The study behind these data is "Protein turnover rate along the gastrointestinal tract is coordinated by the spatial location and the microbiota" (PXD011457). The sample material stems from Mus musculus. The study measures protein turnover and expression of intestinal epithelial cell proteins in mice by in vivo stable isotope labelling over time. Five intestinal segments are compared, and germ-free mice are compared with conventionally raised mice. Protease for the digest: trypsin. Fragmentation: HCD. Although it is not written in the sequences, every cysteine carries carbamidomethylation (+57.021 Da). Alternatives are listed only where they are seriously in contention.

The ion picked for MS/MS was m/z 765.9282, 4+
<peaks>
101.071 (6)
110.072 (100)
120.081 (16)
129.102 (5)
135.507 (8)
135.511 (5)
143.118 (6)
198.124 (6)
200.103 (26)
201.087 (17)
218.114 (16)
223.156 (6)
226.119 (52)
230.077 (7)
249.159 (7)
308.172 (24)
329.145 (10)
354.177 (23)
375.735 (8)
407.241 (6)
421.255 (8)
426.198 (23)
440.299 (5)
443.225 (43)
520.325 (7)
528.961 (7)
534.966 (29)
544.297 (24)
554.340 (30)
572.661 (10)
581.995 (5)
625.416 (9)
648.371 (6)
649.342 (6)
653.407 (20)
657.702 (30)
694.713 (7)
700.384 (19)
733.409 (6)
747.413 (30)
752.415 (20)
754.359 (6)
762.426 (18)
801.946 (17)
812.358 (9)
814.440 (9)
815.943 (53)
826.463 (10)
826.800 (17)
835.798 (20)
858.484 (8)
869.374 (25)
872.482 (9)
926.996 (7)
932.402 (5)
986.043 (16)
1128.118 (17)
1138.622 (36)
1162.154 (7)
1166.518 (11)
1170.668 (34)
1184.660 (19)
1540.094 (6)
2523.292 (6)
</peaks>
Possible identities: {"RGIINVPVGSERQSHILNQVGIHIPQQA": 0.99}
Modified residues: none
Chemical formula: C133H222N44O39
Error: +3.1 ppm
Backbone bonds with an ion: 15 of 27
Protein match: Golgi membrane protein 1 (Golm1, Q91XA2)
Location: 366-393
Protein's organism: Mus musculus
Peak identities:
m/z 218.114: y2 +QA
m/z 443.225: y4 +PQ
m/z 440.299: b4
m/z 554.340: b5 +N
m/z 653.407: b6 +V
m/z 375.735: b7++ +P
m/z 747.413: b14++
m/z 815.943: b15++ +H
m/z 544.297: b15+++
m/z 872.482: b16++ +I
m/z 581.995: b16+++
m/z 986.043: b18++ +LN
m/z 657.702: b18+++
m/z 700.384: b19+++ +Q
m/z 733.409: b20+++ +V
m/z 1128.118: b21++ +G
m/z 752.415: b21+++
m/z 1184.660: b22++ +I
m/z 835.798: b23+++ +H
m/z 200.103: y2-H2O
m/z 201.087: y2-NH3
m/z 329.145: y3-NH3
m/z 426.198: y4-NH3
m/z 625.416: a6
m/z 198.124: int PQ-CO
m/z 226.119: int PQ
m/z 308.172: int GIH
m/z 354.177: int PQQ
m/z 407.241: int VGIH
m/z 421.255: int GIHI
m/z 101.071: Imm-Q
m/z 110.072: Imm-H